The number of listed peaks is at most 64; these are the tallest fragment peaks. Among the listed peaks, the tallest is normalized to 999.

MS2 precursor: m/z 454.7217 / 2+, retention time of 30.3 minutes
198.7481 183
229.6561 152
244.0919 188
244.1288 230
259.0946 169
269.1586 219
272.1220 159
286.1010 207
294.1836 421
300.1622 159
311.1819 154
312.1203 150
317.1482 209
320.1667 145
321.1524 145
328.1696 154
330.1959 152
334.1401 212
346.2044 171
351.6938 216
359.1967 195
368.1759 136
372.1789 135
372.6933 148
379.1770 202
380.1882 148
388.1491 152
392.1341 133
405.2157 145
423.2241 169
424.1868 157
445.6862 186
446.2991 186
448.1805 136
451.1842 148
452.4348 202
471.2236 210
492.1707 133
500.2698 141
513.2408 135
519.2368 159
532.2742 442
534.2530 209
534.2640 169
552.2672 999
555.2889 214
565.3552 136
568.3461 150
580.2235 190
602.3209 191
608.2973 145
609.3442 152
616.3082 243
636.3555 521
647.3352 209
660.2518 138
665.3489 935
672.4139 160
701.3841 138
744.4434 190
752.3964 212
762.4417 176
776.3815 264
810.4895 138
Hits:
1. DQLEEFK | 0.95
Mods: none
Explained intensity: 27%
Backbone bonds with an ion: 4 of 6
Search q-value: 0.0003
Precursor neutral mass: 907.429 Da
Order not shown by the fragments: D1-Q2, F6-K7
Fragment ions:
y4 552.2672
y5 665.3489
y2 294.1836
y6-NH3 776.3815
y4-H2O 534.2530
y5-H2O 647.3352
b2 244.0919
y3 423.2241
y3-H2O 405.2157
int. LEE 372.1789

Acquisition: Origin (species): Homo sapiens. FreeStyle 293-F lysates; anti-FLAG (or streptavidin) enrichment on AssayMap Bravo; reduction, alkylation, trypsin/Lys-C digest; nanoElute C18 80 min gradient on timsTOF Pro, DDA-PASEF and DIA-PASEF; Mascot search and Skyline quantification. Conditions of this sample: strain: FreeStyle 293-F; material: cells; treatment: vehicle (DMSO); time: 10 min. The peptides result from digestion with trypsin.